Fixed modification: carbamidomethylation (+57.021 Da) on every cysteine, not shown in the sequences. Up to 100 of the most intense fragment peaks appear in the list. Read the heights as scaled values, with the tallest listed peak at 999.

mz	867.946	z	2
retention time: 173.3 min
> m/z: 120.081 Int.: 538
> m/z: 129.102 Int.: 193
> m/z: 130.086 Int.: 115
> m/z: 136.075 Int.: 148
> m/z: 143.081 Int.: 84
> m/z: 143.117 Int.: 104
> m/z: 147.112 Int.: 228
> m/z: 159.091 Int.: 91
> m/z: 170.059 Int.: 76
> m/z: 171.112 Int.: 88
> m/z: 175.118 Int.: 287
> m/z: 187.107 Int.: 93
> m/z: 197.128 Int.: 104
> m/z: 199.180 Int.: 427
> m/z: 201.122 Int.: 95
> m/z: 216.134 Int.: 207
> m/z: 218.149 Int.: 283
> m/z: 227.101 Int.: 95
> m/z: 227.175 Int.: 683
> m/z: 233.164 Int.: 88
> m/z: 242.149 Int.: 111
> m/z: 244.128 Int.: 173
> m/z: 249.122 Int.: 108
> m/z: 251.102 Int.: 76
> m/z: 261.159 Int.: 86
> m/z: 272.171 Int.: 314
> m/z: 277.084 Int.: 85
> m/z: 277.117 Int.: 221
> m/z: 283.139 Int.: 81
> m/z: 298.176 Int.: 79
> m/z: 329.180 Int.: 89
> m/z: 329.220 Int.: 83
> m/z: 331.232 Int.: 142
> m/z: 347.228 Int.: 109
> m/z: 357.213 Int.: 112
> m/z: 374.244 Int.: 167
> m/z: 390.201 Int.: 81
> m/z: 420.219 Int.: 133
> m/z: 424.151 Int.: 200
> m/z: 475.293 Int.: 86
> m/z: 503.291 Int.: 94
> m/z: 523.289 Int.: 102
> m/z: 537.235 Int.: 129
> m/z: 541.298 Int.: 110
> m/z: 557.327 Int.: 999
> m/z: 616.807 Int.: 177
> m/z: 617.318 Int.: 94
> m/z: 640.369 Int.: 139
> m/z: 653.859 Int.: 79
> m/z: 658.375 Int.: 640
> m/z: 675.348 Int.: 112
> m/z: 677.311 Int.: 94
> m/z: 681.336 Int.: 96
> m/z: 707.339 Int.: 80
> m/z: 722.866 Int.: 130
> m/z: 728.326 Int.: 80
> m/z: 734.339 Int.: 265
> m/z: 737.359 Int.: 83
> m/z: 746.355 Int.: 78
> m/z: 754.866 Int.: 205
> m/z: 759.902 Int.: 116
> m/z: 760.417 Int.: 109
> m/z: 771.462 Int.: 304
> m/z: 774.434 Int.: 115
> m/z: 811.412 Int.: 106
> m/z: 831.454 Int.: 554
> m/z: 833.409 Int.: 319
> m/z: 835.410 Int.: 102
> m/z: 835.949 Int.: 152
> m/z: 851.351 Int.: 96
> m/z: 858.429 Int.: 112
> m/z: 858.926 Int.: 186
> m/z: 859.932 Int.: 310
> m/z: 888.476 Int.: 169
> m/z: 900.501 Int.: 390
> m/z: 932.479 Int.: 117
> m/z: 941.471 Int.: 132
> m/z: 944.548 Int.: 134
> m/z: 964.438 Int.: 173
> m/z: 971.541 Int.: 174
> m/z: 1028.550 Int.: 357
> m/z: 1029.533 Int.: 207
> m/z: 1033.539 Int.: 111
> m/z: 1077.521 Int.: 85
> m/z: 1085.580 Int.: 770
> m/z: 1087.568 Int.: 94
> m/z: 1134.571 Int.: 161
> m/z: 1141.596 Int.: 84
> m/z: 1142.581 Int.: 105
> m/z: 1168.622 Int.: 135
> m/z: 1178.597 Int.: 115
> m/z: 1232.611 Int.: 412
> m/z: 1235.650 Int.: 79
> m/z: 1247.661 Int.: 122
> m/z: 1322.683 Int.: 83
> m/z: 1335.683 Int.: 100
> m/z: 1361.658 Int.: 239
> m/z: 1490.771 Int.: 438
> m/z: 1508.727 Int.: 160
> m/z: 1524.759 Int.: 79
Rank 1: ILFEM[Oxidation]GGAEITPEIAK [0.90]
Mods: oxidation on M5
Formula: C78H127N17O25S
Theoretical neutral mass: 1733.8910 Da
Explained intensity: 56%
Backbone bonds with an ion: 14 of 15
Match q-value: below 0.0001
Precursor neutral mass: 1733.877 Da
Annotated peaks: 120.081: imm. F | 129.102: y1-H2O | 130.086: y1-NH3 | 147.112: y1 | 199.180: a2 | 201.122: y2-NH3 | 218.149: y2 | 227.101: internal PE | 227.175: b2 | 233.164: internal LF-CO | 249.122: internal FE-CO | 261.159: internal LF | 277.084: internal EM[Oxidation] | 277.117: internal FE | 331.232: y3 | 374.244: b3 | 390.201: internal LFE | 424.151: internal FEM[Oxidation] | 475.293: a4 | 503.291: b4 | 537.235: internal LFEM[Oxidation] | 557.327: y5 | 616.807: y12^2+ | 640.369: y6-H2O | 658.375: y6 | 681.336: y13^2+ | 707.339: b6 | 722.866: y14-CH4SO^2+ | 746.355: b7-H2O | 754.866: y14^2+ | 771.462: y7 | 811.412: y15^2+ | 835.410: b8 | 835.949: parent-CH4SO^2+ | 900.501: y8 | 964.438: b9 | 971.541: y9 | 1028.550: y10 | 1077.521: b10 | 1085.580: y11 | 1168.622: y12-CH4SO | 1232.611: y12 | 1361.658: y13 | 1508.727: y14

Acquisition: Experimental condition: organism: Synechococcus; treatment: cyanophage infection. enzyme=trypsin. The instrument in this experiment was Q Exactive; ions were fragmented by HCD.